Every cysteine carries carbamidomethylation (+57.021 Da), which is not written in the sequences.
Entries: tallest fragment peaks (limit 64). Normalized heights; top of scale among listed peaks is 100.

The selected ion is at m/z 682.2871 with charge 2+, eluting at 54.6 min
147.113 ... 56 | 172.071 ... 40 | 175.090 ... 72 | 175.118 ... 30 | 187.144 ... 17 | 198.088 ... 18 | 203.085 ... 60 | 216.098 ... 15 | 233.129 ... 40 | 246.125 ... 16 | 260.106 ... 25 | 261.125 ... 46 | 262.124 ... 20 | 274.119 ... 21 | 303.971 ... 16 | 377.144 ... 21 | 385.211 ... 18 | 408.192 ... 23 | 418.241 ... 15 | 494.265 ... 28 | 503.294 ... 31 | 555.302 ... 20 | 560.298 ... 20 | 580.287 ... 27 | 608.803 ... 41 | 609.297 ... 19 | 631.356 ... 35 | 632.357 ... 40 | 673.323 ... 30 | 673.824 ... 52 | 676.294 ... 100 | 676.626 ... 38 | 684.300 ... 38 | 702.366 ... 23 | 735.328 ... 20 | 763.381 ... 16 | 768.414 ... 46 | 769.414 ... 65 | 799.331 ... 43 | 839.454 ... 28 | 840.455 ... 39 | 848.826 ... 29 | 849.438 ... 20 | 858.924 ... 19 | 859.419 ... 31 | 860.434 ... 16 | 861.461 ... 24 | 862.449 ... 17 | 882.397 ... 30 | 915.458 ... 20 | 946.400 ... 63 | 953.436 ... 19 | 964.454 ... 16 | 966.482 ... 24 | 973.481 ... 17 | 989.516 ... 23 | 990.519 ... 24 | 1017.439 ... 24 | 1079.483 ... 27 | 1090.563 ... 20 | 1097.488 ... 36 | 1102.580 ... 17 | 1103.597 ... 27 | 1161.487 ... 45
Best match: MAGSAFDFENM(+15.99)K
How sure: 0.99
Monoisotopic mass: 1362.5584 Da; Precursor error: +0.9 ppm; Share of listed intensity explained: 30%; Source protein: Rab GDP dissociation inhibitor alpha (GDI1, P21856); Taxon: Bos taurus; Residues whose order the peaks leave open: M1-A2, F8-E9, N10-M11
Peak identities:
175.090 → a2
946.400 → y7
203.085 → b2
147.113 → y1
1161.487 → y10
799.331 → y6
684.300 → y5
1097.488 → y10-CH4SO
882.397 → y7-CH4SO
260.106 → b3
1017.439 → y8
408.192 → y3
735.328 → y6-CH4SO
953.436 → y8-CH4SO
198.088 → int. AGS-H2O
216.098 → int. AGS

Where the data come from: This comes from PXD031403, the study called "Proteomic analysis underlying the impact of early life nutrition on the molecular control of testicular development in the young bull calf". The analysed material came from Bos taurus. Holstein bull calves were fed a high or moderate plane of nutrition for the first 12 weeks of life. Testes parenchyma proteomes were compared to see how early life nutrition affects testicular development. Sample details: material: testes parenchyma. The protease used was trypsin. Fragmentation: HCD; instrument: Q Exactive.